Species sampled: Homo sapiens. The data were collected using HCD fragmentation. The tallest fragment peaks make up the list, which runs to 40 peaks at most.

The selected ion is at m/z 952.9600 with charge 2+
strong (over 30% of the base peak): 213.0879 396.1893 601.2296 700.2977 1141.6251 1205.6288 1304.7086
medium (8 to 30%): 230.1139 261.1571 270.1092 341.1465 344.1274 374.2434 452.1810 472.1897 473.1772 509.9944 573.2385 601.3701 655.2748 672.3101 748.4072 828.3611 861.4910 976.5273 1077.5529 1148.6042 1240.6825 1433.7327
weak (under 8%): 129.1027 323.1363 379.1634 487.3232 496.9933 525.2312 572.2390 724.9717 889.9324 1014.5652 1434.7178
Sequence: AGPDMEVGATDLM[Oxidation]NILNK
ID confidence: probable, 90%
Modified residues: oxidation on M13 | Molecular formula: C79H133N21O29S2 | Monoisotopic mass: 1903.9019 Da | Mass error: +1.8 ppm | Bond coverage: 13 of 17 | Protein match: Calpain small subunit 2 (CAPNS2, Q96L46) | Protein positions: 89-106 | Organism: Homo sapiens | Residues whose order the peaks leave open: A1-D4, N17-K18
Marked peaks:
129.1027 y1-18
213.0879 internal PD
230.1139 internal GAT
261.1571 y2
270.1092 internal GPD
323.1363 b4-18
341.1465 b4
344.1274 internal PDM
374.2434 y3
472.1897 b5
487.3232 y4
572.2390 internal PDMEV
573.2385 a6
601.2296 b6
601.3701 y5
672.3101 a7
700.2977 b7
748.4072 y6
828.3611 b9
861.4910 y7
976.5273 y8
1077.5529 y9
1141.6251 y11-64
1148.6042 y10
1205.6288 y11
1304.7086 y12
1433.7327 y13